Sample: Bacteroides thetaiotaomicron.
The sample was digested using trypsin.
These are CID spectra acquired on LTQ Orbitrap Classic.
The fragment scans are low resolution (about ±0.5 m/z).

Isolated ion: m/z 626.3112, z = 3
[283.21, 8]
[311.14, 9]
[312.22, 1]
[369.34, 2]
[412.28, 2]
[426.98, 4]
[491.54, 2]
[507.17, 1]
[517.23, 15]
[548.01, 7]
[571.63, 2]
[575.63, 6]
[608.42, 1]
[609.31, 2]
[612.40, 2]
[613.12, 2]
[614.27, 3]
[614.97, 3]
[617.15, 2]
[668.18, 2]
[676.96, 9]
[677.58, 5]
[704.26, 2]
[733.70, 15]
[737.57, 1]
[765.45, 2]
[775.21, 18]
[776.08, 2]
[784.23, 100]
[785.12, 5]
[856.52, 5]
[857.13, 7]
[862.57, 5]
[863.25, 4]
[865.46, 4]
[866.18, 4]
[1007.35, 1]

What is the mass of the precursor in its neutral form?
1875.912 Da, the result of (m/z minus 1.00728) times 3.

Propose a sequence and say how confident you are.
FYTLEEIEDKYIGEK [firm]

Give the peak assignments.
| m/z | ion |
|---|---|
| 784.23 | y13++ |
| 775.21 | y13-H2O++ or y13-NH3++ |
| 517.23 | y13-H2O+++ |
| 733.70 | y12++ |
| 311.14 | b2 |
| 676.96 | y11++ |
| 283.21 | a2 |
| 548.01 | y9++ |
| 856.52 | y14-H2O++ |
| 426.98 | y7++ |
| 865.46 | y14++ |
| 612.40 | y10++ |

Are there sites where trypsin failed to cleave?
1 left uncut: after K10.